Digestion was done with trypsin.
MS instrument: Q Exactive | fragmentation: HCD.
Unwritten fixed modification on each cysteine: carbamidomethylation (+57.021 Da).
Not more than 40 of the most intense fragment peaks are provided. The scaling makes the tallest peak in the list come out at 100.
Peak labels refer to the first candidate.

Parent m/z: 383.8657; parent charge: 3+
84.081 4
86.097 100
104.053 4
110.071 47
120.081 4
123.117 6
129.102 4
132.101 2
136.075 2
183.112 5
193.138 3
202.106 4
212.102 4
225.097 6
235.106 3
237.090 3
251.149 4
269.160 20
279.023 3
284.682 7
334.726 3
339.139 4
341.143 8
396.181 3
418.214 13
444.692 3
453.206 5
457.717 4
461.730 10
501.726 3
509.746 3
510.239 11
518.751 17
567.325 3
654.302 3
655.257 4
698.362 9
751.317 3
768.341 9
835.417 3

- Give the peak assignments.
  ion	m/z
imm L/I	86.097
imm M	104.053
imm H	110.071
y1	132.101
int SH	225.097
y2-H2O	251.149
y2	269.160
int NSH	339.139
y7++	418.214
y8++	461.730
b9++	509.746
y9-NH3++	510.239
y9++	518.751
y5	567.325
y6	698.362
b7-NH3	751.317
b7	768.341
y7	835.417

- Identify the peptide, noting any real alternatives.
  LNSHMNALHL (99%)